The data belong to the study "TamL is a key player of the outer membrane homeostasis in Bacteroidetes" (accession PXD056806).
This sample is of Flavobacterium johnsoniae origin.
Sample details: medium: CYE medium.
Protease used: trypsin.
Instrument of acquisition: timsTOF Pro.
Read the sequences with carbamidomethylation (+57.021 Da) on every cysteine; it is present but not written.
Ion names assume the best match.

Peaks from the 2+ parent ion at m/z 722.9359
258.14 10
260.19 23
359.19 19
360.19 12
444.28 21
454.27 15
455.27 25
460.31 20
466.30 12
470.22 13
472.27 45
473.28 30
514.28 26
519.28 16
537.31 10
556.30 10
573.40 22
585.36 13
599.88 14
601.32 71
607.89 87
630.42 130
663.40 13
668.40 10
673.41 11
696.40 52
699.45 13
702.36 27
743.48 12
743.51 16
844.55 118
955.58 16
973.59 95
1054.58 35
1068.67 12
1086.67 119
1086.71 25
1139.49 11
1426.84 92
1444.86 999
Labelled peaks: y2 +IK 260.19; y4 +SI 460.31; y5 +L 573.40; y6 +G 630.42; y7 +L 743.51; y8 +T 844.55; y9 +E 973.59; y10 +L 1086.67; y11²⁺ +K 607.89; b3 +TEK 359.19; b4 +L 472.27; b5 +E 601.32; b6 +T 702.36; y9-H2O 955.58; y10-H2O 1068.67; y12-H2O²⁺ 663.40; b4-H2O 454.27; b10-H2O 1054.58; a4 444.28; p 1444.86; internal GLS 258.14
Peptide: TEKLETLGLSIIK [99%]
Monoisotopic mass: 1443.8548 Da | Error: +1.7 ppm | Matched intensity: 82% | Neutral mass: 1443.857 Da | Order not fixed by the main ion series: T1-E2, S10-I11, I12-K13